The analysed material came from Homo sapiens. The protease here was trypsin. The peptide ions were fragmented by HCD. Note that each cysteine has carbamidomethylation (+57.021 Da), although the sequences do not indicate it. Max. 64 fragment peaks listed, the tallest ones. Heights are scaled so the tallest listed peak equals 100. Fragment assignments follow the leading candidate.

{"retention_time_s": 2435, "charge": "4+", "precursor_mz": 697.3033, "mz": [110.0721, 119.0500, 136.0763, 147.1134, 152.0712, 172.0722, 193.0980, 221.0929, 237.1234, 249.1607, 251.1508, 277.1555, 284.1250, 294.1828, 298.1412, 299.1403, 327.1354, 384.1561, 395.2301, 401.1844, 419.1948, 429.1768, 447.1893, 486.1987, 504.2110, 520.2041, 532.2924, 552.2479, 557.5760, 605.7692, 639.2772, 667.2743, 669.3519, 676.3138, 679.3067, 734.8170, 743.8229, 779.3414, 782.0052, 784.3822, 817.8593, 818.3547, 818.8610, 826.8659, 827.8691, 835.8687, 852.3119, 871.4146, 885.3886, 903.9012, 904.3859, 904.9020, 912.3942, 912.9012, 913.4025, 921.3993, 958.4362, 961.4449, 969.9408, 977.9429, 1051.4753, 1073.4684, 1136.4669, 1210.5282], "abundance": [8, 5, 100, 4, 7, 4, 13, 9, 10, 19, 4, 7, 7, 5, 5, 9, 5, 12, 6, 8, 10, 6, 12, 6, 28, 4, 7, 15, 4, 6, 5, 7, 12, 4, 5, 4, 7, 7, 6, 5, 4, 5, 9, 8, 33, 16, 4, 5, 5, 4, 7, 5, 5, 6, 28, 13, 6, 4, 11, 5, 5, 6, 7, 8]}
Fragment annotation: 110.0721 immonium H, 136.0763 immonium Y, 147.1134 y_1, 172.0722 GN internal, 193.0980 YG-CO internal, 221.0929 YG internal, 277.1555 y_2-NH3, 284.1250 b_3-H2O, 294.1828 y_2, 298.1412 PAE internal, 299.1403 YY-CO internal, 327.1354 YY internal, 384.1561 YGY internal, 395.2301 y_3, 447.1893 b_4-H2O, 504.2110 b_5-H2O, 532.2924 y_4, 552.2479 y_14+++, 605.7692 y_10++, 667.2743 b_6-H2O, 669.3519 y_5, 679.3067 y_11++, 734.8170 y_12-H2O++, 743.8229 y_12++, 779.3414 y_13++, 784.3822 y_6, 818.8610 y_14-H2O++, 827.8691 y_14++, 871.4146 y_7, 913.4025 y_16++, 958.4362 y_8, 969.9408 y_17++, 1051.4753 y_18++, 1073.4684 y_9, 1210.5282 y_10
Interpretation: Q[+0.9840]ATYGYYLGNPAEFHDSSDHHTFK, fair, 70% / QATYGYYLGNPAEFHDSSDHHTFK isolated at M+1, speculative, 20%
Deamidation and a 13C precursor both add about 1 Da.
From protein: Reticulocalbin-1 (RCN1, Q15293); Position in protein: 142-165; Precursor neutral mass: 2785.184 Da